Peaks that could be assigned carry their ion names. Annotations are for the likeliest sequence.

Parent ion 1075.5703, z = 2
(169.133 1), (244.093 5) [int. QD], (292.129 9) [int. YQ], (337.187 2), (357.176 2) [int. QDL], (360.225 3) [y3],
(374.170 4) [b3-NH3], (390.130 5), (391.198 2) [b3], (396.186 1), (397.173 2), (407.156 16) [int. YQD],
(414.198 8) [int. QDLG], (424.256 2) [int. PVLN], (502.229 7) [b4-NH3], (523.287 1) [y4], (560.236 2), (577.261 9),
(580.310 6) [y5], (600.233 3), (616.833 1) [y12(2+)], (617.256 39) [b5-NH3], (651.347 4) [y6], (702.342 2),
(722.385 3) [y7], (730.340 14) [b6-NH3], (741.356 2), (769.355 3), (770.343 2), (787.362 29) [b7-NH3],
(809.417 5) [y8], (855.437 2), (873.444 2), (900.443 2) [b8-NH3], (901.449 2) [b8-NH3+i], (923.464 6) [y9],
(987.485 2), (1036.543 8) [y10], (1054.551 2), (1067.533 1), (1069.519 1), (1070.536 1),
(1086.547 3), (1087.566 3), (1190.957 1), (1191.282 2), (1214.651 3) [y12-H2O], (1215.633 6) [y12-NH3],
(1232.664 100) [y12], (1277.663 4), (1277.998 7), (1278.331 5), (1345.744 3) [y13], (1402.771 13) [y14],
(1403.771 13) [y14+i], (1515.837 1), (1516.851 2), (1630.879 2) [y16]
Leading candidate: QVYQDLGIPVLNSAAGYNVK isolated at M+1 (0.90)
Molecular formula: C97H153N25O30
Theoretical neutral mass: 2148.1215 Da
Matched intensity: 82%
Bond coverage: 13 of 19
Protein match: AT-rich interactive domain-containing protein 4B (ARID4B, Q4LE39)
Protein positions: 364-383
Measured neutral mass: 2149.126 Da (M+1 peak)

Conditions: The origin of the sample is Homo sapiens. Sample details: strain: U2OS; treatment: hydroxyurea; time: 24 h; extract: His10-SUMO-2 conjugate purification (denaturing). Proteolytic enzyme: trypsin. Acquired with HCD fragmentation.